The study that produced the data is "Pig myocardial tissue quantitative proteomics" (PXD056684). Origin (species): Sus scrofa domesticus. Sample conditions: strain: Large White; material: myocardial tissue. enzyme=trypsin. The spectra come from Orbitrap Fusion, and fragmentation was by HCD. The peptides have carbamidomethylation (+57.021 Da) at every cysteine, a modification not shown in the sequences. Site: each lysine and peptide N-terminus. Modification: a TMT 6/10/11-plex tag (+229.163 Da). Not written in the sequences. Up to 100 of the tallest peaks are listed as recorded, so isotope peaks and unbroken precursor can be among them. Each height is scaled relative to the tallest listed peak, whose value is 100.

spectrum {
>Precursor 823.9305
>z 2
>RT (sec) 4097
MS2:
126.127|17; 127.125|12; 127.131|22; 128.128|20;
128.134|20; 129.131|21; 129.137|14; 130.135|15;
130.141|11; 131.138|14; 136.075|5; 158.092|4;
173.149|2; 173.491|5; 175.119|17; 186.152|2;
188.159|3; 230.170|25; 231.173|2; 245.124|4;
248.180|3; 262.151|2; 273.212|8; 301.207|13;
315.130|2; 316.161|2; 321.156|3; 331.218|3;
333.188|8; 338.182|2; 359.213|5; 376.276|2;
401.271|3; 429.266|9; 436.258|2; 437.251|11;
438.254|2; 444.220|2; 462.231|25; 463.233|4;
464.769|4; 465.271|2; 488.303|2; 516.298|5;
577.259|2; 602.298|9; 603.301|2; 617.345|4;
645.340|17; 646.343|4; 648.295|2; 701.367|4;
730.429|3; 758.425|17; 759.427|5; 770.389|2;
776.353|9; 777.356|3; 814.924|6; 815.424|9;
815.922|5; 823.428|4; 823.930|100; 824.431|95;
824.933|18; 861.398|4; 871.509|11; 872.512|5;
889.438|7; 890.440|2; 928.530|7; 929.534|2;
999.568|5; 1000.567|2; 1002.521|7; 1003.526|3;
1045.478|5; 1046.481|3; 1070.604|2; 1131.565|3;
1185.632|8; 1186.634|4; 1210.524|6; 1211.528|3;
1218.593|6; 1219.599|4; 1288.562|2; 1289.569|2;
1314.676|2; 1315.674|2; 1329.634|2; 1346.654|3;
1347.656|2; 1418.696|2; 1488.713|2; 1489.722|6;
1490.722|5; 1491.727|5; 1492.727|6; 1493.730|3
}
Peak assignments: 175.119 = y1 +R, 262.151 = y2 +S, 333.188 = y3 +A, 462.231 = y4 +E, 577.259 = y5 +D, 648.295 = y6 +A, 776.353 = y8 +GA, 889.438 = y9 +L, 1002.521 = y10 +L, 1131.565 = y11 +E, 1218.593 = y12 +S, 1346.654 = y13 +Q, 301.207 = b1 +A, 429.266 = b2 +Q, 516.298 = b3 +S, 645.340 = b4 +E, 758.425 = b5 +L, 871.509 = b6 +L, 928.530 = b7 +G, 999.568 = b8 +A, 1070.604 = b9 +A, 1185.632 = b10 +D, 1314.676 = b11 +E, 158.092 = y1-17, 245.124 = y2-17, 316.161 = y3-17, 444.220 = y4-18, 1329.634 = y13-17, 273.212 = a1, 401.271 = a2, 488.303 = a3, 617.345 = a4, 730.429 = a5, 814.924 = p-18(2+), 815.424 = p-17(2+), 823.930 = p(2+), 315.130 = internal-GAAD, 230.170 = intact tag, 126.127 = reporter, 127.125 = reporter, 127.131 = reporter, 128.128 = reporter, 128.134 = reporter, 129.131 = reporter, 129.137 = reporter, 130.135 = reporter, 130.141 = reporter, 131.138 = reporter, 231.173 = intact tag 13C, 463.233 = y4 13C, 646.343 = b4 13C, 759.427 = b5 13C, 777.356 = y8 13C, 815.922 = p-17(2+) 13C, 824.431 = p(2+) 13C, 824.933 = p(2+) 13C2, 872.512 = b6 13C, 890.440 = y9 13C, 929.534 = b7 13C, 1000.567 = b8 13C, 1003.526 = y10 13C, 1186.634 = b10 13C, 1219.599 = y12 13C, 1315.674 = b11 13C, 1347.656 = y13 13C
Peptide: AQSELLGAADEASR (confident, 99%)
Molecular formula: C65[13C]4H116N19[15N]O26 | Theoretical neutral mass: 1645.8474 Da | Precursor error: -0.6 ppm | Cleavages seen: 13 of 13